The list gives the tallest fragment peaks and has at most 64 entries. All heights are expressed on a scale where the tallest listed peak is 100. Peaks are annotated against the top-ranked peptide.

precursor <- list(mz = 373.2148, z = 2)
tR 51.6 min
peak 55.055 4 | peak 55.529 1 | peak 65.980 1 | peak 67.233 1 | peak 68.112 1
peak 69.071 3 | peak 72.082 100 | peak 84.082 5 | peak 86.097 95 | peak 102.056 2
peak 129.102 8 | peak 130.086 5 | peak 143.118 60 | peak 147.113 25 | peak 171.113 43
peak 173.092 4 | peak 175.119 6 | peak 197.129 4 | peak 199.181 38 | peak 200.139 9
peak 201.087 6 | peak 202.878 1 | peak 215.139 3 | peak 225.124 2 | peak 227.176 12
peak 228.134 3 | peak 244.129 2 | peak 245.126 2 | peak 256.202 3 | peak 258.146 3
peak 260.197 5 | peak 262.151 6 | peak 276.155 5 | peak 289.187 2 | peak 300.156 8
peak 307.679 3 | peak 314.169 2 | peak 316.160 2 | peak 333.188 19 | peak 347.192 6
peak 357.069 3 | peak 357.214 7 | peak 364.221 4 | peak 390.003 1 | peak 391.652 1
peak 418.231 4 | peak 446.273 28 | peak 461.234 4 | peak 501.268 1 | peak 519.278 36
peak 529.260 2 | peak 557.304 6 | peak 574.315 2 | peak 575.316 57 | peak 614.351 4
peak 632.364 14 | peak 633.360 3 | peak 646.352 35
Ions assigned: 175.119 y(1), 262.151 y(2), 333.188 y(3), 446.273 y(4), 575.316 y(5), 646.352 y(6), 171.113 b(2), 300.156 b(3), 245.126 y(2)-NH3, 316.160 y(3)-NH3, 557.304 y(5)-H2O, 143.118 a(2), 173.092 AE-CO internal, 201.087 AE internal, 314.169 AEL internal, 72.082 Imm-V, 86.097 Imm-L/I, 102.056 Imm-E
Candidate: VAELASR
Estimated confidence: 99%
Alternatives: -
Elemental formula: C31H56N10O11 | Matched intensity: 67% | Backbone bonds with an ion: 6 of 6 | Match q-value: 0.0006

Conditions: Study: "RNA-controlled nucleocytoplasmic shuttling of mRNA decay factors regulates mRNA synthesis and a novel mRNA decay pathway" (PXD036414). Sample source (organism): Saccharomyces cerevisiae. The study asks how nucleocytoplasmic shuttling of the yeast mRNA decay factor Xrn1, imported by the karyopherin Kap120 through two nuclear localization sequences, controls mRNA synthesis and decay. Proteomics runs profile the interactome of FLAG-tagged Xrn1 purified from yeast. The sample: treatment: anti-FLAG pull-down (bait Xrn1-FLAG); extract: SDS-PAGE in-gel tryptic digest. The sample was digested using trypsin. The peptide ions were fragmented by HCD; the mass spectrometer was Q Exactive.